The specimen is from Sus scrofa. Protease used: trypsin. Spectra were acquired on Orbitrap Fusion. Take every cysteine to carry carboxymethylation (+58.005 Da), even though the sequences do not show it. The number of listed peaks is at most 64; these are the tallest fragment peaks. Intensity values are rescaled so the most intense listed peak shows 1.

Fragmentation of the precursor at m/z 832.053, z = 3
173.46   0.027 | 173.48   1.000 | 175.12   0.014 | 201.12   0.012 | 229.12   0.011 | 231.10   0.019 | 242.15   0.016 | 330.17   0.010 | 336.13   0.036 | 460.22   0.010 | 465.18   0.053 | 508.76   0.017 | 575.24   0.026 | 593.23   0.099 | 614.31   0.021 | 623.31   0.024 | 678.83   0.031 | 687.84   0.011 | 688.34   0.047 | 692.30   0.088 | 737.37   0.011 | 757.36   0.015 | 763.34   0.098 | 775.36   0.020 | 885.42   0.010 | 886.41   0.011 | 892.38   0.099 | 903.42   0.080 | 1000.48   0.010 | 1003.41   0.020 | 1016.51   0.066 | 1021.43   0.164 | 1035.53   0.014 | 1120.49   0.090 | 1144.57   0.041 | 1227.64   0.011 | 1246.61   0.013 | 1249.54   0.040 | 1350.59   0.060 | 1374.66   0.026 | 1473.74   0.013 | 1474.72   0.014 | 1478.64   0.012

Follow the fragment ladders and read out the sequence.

Precursor neutral mass is 2493.137 Da (m/z 832.053, charge state 3+).

The y series goes from the C-terminus, and its starting value is water plus a proton (19.018):
y1 175.12: +156.10 = R
y2 336.13: +161.01 = C(+58.01)
y3 465.18: +129.05 = E
y4 593.23: +128.05 = Q
y5 692.30: +99.07 = V
y6 763.34: +71.04 = A
y7 892.38: +129.04 = E
y8 1021.43: +129.05 = E
y9 1120.49: +99.06 = V
y10 1249.54: +129.05 = E
y11 1350.59: +101.05 = T
y12 1478.64: +128.05 = Q
Delta (MH+ - last y): 1015.50 = an unassigned stretch

The b ions, taken from the N-terminus, build up from a proton (1.007):
b? 460.22: +459.21 = an unassigned stretch
b? 688.34: +228.12 = a gap consistent with D + L/I, or E + V
b? 775.36: +87.02 = S
b? 903.42: +128.06 = Q
b? 1016.51: +113.09 = L/I
b? 1144.57: +128.06 = Q
b? 1374.66: +230.09 = a gap consistent with E + T, or M + V
b? 1473.74: +99.08 = V

Partial sequence: [gap 459.21][gap 228.12]SQLQTEVEEAVQECR. L = Leu or Ile.

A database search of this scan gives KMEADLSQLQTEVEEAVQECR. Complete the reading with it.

459.21 Da is KMEA, whose residues add up to 459.215.
228.12 Da is DL, whose residues add up to 228.111.
Whole peptide: calculated 2493.136 Da, measured 2493.137.

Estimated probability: 99%
Marked peaks:
* 175.12 = y1
* 201.12 = int. LS
* 229.12 = int. DL
* 231.10 = int. TE
* 242.15 = int. QL
* 330.17 = int. TEV
* 336.13 = y2
* 460.22 = b4
* 465.18 = y3
* 508.76 = b9++
* 593.23 = y4
* 614.31 = b11-H2O++
* 623.31 = b11++
* 678.83 = b12-H2O++
* 687.84 = b12++
* 688.34 = b6
* 692.30 = y5
* 737.37 = b13++
* 757.36 = b7-H2O
* 763.34 = y6
* 775.36 = b7
* 885.42 = b8-H2O
* 886.41 = b8-H2O isotope
* 892.38 = y7
* 903.42 = b8
* 1003.41 = y8-H2O
* 1016.51 = b9
* 1021.43 = y8
* 1120.49 = y9
* 1144.57 = b10
* 1249.54 = y10
* 1350.59 = y11
* 1374.66 = b12
* 1473.74 = b13
* 1478.64 = y12